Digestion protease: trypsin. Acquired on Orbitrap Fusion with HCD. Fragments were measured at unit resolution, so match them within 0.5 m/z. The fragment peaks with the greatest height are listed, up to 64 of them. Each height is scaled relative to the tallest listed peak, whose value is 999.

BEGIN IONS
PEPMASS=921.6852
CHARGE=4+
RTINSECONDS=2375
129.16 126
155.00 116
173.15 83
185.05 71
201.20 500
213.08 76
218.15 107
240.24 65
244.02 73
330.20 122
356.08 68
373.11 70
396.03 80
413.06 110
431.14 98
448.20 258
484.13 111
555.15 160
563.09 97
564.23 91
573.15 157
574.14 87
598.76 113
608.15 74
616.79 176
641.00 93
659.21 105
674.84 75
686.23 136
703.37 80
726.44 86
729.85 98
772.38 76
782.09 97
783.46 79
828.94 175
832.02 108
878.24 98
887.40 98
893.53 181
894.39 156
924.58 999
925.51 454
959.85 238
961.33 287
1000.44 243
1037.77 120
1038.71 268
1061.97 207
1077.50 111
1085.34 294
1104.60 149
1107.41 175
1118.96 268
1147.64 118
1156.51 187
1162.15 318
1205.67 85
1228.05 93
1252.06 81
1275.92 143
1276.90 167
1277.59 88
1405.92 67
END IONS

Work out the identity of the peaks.
173.15 = a2, 201.20 = b2, 218.15 = y2, 330.20 = b3 or y3-NH3, 413.06 = b4-H2O, 431.14 = b4, 448.20 = y4, 484.13 = b5-H2O, 555.15 = b6-H2O, 563.09 = y5, 573.15 = b6, 616.79 = b12^2+ or y18^3+, 659.21 = y6-NH3, 686.23 = b7, 782.09 = y15^2+, 887.40 = y8-NH3, 924.58 = y18^2+, 959.85 = y19^2+, 961.33 = y9, 1000.44 = y29^3+, 1085.34 = y32^3+, 1104.60 = y22^2+, 1118.96 = y33^3+, 1147.64 = y11, 1162.15 = y23^2+, 1276.90 = y25^2+, 1405.92 = y27^2+

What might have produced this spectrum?
AEETAALSTEKTEDTSTAPSTSAEKADGIDIDTEAK
ID confidence: 0.99
Also possible: none

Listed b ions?
b2, b4, b6 and b7.

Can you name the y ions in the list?
y2, y4, y5, y9, y11, y15, y18, y19, y22, y23, y25, y27, y29, y32 and y33.

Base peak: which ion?
The annotation at m/z 924.58 is y18^2+, which stands for the last 18 residues (PSTSAEKADGIDIDTEAK), charge 2+.